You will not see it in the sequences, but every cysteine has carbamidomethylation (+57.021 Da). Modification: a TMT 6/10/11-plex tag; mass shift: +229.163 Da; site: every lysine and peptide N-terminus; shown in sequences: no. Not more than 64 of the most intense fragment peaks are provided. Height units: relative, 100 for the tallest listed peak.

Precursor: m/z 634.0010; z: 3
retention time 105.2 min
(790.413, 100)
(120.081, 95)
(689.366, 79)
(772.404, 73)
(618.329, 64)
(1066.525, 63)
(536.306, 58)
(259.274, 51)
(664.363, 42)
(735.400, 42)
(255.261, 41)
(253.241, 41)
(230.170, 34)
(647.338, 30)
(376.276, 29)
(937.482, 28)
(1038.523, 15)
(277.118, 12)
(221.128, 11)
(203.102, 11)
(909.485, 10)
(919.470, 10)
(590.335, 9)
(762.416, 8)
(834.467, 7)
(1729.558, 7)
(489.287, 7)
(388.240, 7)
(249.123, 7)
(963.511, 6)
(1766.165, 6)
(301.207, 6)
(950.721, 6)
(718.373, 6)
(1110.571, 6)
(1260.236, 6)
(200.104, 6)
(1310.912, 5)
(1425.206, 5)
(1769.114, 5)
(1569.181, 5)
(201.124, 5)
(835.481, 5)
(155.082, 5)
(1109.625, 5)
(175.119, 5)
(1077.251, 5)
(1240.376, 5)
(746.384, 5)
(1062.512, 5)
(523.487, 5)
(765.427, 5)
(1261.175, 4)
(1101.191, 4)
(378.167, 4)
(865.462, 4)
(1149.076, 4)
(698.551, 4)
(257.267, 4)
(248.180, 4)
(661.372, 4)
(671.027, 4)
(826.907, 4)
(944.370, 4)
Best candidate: ASTEATFEVAQCK
Confidence in the match: secure, 99%
Modifications: only the fixed ones
Chemical formula: C76[13C]8H136N18[15N]2O27S
Calculated mass: 1898.9814 Da
Mass error: -0.1 ppm
Share of listed intensity explained: 74%
Taxon: Mytilus galloprovincialis
Cleavage: one end was not made by the enzyme
Residues the ladder does not order: none
Peaks accounted for: Imm-F = 120.081 | int. AQ = 200.104 | int. TF-CO = 221.128 | tag ion = 230.170 | int. TF = 249.123 | int. FE = 277.118 | b1 = 301.207 | y1 = 376.276 | int. TFE = 378.167 | b2 = 388.240 | b3 = 489.287 | y2 = 536.306 | a4 = 590.335 | b4 = 618.329 | y3-NH3 = 647.338 | a5 = 661.372 | y3 = 664.363 | b5 = 689.366 | y4-NH3 = 718.373 | y4 = 735.400 | a6 = 762.416 | b6-H2O = 772.404 | b6 = 790.413 | y5 = 834.467 | a7 = 909.485 | b7-H2O = 919.470 | b7 = 937.482 | y6 = 963.511 | b8 = 1066.525 | y7 = 1110.571

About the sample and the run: The sample is from Mytilus galloprovincialis. Sample conditions: run type: fraction series; material: gills; mixed conditions: control, solvent control (acetone) and TDCPP 10 µg/L at 7 and 28 days; extract: high pH reversed-phase peptide fraction; fraction: fraction 4. Digestion: trypsin. MS used: LTQ Orbitrap Elite.